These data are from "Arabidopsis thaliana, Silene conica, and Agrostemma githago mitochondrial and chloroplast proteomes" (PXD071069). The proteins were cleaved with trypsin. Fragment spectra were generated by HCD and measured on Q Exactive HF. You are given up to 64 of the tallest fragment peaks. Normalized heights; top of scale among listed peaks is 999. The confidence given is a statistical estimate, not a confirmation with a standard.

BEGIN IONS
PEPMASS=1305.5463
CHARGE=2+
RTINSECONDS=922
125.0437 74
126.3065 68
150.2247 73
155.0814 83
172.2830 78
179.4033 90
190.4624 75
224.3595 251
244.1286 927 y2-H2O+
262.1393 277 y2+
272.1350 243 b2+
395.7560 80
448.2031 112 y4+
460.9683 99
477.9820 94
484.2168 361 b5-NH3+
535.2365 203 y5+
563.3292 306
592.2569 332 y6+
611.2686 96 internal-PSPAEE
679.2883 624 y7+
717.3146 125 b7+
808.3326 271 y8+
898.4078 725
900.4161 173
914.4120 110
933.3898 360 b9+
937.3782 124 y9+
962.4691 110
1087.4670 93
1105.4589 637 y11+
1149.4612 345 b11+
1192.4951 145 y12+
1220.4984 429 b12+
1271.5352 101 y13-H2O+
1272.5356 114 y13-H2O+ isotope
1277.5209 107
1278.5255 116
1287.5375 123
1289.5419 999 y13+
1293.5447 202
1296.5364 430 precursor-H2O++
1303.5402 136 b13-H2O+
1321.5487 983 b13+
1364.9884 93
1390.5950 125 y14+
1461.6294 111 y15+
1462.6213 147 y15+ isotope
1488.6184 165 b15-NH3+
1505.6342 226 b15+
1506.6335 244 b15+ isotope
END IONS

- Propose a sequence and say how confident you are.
  RDTAGSESESEATPSPAEESGSGEDK - confident

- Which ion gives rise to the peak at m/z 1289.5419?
  The peak at m/z 1289.5419 is the ion y13+, which here means the last 13 residues (PSPAEESGSGEDK), charge 1+.

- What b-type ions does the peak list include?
  b2, b7, b9, b11, b12, b13 and b15.

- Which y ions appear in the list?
  y2, y4, y5, y6, y7, y8, y9, y11, y12, y13, y14 and y15.

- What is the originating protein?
  Preprotein translocase subunit SECE1 (SECE1, O23342, Arabidopsis thaliana), residues 60 to 85.